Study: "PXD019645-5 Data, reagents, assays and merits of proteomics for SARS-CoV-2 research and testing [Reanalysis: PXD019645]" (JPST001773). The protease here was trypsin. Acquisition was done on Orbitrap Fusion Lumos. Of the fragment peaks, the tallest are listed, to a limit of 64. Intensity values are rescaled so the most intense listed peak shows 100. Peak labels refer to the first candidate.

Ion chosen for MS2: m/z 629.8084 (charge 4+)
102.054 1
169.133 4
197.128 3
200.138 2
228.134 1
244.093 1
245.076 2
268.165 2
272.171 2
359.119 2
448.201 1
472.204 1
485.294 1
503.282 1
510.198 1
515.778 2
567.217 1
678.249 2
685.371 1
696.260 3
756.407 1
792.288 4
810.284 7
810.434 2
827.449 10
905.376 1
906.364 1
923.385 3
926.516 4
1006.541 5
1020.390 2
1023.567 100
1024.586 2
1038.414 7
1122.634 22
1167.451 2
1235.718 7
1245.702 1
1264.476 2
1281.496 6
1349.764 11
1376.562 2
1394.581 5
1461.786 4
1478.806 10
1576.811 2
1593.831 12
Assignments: 272.171 = y2; 485.294 = y4; 685.371 = y6; 756.407 = y7; 827.449 = y8; 926.516 = y9; 1023.567 = y10; 1122.634 = y11; 1235.718 = y12; 1349.764 = y13; 1478.806 = y14; 1593.831 = y15; 245.076 = b2; 510.198 = b4; 567.217 = b5; 696.260 = b6; 923.385 = b8; 1038.414 = b9; 1167.451 = b10; 1281.496 = b11; 1394.581 = b12; 1006.541 = y10-NH3; 503.282 = y10-H2O++; 1461.786 = y14-NH3; 1576.811 = y15-NH3; 678.249 = b6-H2O; 792.288 = b7-H2O; 905.376 = b8-H2O; 906.364 = b8-NH3; 1020.390 = b9-H2O; 1264.476 = b11-NH3; 1376.562 = b12-H2O; 102.054 = a1; 169.133 = internal VP-CO; 197.128 = internal VP; 200.138 = internal NL-CO; 228.134 = internal NL; 244.093 = internal EN; 268.165 = internal PVA; 359.119 = internal DEN; 472.204 = internal ENLD
Sequence: EDHQGENLDENLVPVAAAEGRPR
Estimated confidence: 99%
Mods: none; Chemical formula: C104H166N34O39; Share of listed intensity explained: 95%; Backbone bonds with an ion: 16 of 22; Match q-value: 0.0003; Residues whose order the peaks leave open: E1-D2, H3-Q4, N7-L8, A18-E19, G20-R21, P22-R23